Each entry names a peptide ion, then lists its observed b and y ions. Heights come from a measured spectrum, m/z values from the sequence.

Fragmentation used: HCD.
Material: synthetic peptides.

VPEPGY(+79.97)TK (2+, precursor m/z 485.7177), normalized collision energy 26
m/z 197.128 I 10 b2; m/z 248.160 I 4 y2; m/z 323.136 I 5 y5++; m/z 326.171 I 12 b3; m/z 436.184 I 100 y7++; m/z 548.212 I 3 y4; m/z 645.264 I 60 y5; m/z 774.307 I 8 y6;
m/z 871.360 I 8 y7

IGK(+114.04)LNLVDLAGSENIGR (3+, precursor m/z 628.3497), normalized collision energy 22
m/z 175.119 I 1 y1; m/z 232.140 I 5 y2; m/z 338.175 I 2 y6++; m/z 345.224 I 2 y3; m/z 366.685 I 2 y7++; m/z 377.235 I 4 b6++; m/z 402.204 I 8 y8++; m/z 426.769 I 6 b7++;
m/z 458.746 I 4 y9++; m/z 459.267 I 7 y4; m/z 484.282 I 21 b8++; m/z 516.259 I 3 y10++; m/z 526.335 I 2 b4; m/z 540.824 I 17 b9++; m/z 565.794 I 2 y11++; m/z 576.343 I 17 b10++;
m/z 588.310 I 10 y5; m/z 604.854 I 4 b11++; m/z 622.336 I 10 y12++; m/z 640.378 I 5 b5; m/z 648.370 I 2 b12++; m/z 675.342 I 16 y6; m/z 712.891 I 1 b13++; m/z 732.363 I 100 y7;
m/z 753.462 I 16 b6; m/z 769.912 I 1 b14++; m/z 803.401 I 38 y8; m/z 826.454 I 2 b15++; m/z 852.530 I 9 b7; m/z 885.479 I 3 y16++; m/z 916.485 I 6 y9; m/z 967.557 I 20 b8;
m/z 1031.512 I 21 y10; m/z 1080.641 I 6 b9; m/z 1151.678 I 2 b10

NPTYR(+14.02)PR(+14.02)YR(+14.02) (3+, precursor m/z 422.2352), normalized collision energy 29
m/z 189.135 I 31 y1; m/z 212.103 I 15 b2; m/z 310.187 I 85 y4++; m/z 352.198 I 19 y2; m/z 372.195 I 19 b6++; m/z 457.254 I 15 b7++; m/z 476.777 I 38 y6++; m/z 527.301 I 62 y7++;
m/z 575.828 I 100 y8++; m/z 619.367 I 4 y4

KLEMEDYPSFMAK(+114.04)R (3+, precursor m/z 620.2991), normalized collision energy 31
m/z 175.119 I 14 y1; m/z 242.186 I 3 b2; m/z 310.171 I 9 y4++; m/z 371.229 I 7 b3; m/z 383.705 I 9 y5++; m/z 417.257 I 14 y2; m/z 455.205 I 4 b7++; m/z 475.747 I 73 y7++;
m/z 488.294 I 73 y3; m/z 502.269 I 8 b4; m/z 503.731 I 2 b8++; m/z 557.279 I 5 y8++; m/z 619.334 I 100 y4; m/z 631.312 I 14 b5; m/z 746.339 I 82 b6; m/z 766.403 I 73 y5;
m/z 853.435 I 88 y6; m/z 909.402 I 94 b7; m/z 950.488 I 55 y7; m/z 1093.487 I 19 b9; m/z 1240.555 I 11 b10

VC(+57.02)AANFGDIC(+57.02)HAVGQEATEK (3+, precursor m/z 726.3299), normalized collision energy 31
m/z 147.113 I 33 y1; m/z 260.106 I 78 b2; m/z 276.155 I 18 y2; m/z 331.143 I 39 b3; m/z 377.203 I 28 y3; m/z 402.181 I 6 b4; m/z 448.240 I 26 y4; m/z 535.267 I 12 y10++;
m/z 577.283 I 17 y5; m/z 615.283 I 21 y11++; m/z 671.825 I 21 y12++; m/z 729.338 I 7 y13++; m/z 757.849 I 66 y14++; m/z 762.363 I 57 y7; m/z 831.383 I 55 y15++; m/z 861.431 I 50 y8;
m/z 888.404 I 63 y16++; m/z 923.923 I 91 y17++; m/z 932.468 I 49 y9; m/z 951.417 I 6 b18++; m/z 959.442 I 100 y18++; m/z 1039.457 I 22 y19++; m/z 1069.527 I 38 y10; m/z 1229.558 I 38 y11;
m/z 1342.642 I 6 y12; m/z 1514.690 I 15 y14

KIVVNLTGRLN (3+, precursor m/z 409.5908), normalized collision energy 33
m/z 133.061 I 23 y1; m/z 242.186 I 12 b2; m/z 246.145 I 2 y2; m/z 277.687 I 2 b5++; m/z 280.661 I 4 y5++; m/z 341.255 I 26 b3; m/z 402.246 I 7 y3; m/z 440.323 I 20 b4;
m/z 459.267 I 100 y4; m/z 554.366 I 17 b5; m/z 560.315 I 88 y5; m/z 667.450 I 5 b6; m/z 673.399 I 11 y6; m/z 787.442 I 1 y7

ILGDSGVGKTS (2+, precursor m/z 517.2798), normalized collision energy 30
m/z 106.050 I 1 y1; m/z 207.098 I 6 y2; m/z 227.175 I 41 b2; m/z 284.197 I 4 b3; m/z 335.193 I 4 y3; m/z 392.214 I 14 y4; m/z 399.224 I 5 b4; m/z 460.738 I 10 y10++;
m/z 464.759 I 4 b10++; m/z 486.256 I 1 b5; m/z 491.282 I 4 y5; m/z 548.304 I 8 y6; m/z 635.336 I 18 y7; m/z 642.346 I 2 b7; m/z 699.367 I 2 b8; m/z 750.363 I 4 y8;
m/z 807.384 I 100 y9; m/z 827.462 I 2 b9; m/z 920.468 I 25 y10

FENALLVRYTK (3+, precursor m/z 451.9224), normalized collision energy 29
m/z 147.113 I 11 y1; m/z 248.160 I 5 y2; m/z 277.118 I 38 b2; m/z 333.700 I 3 y5++; m/z 390.242 I 17 y6++; m/z 391.161 I 4 b3; m/z 411.224 I 6 y3; m/z 446.784 I 32 y7++;
m/z 462.198 I 3 b4; m/z 482.303 I 34 y8++; m/z 539.324 I 100 y9++; m/z 567.325 I 24 y4; m/z 603.846 I 65 y10++; m/z 666.393 I 53 y5; m/z 779.477 I 86 y6; m/z 892.561 I 44 y7;
m/z 963.599 I 13 y8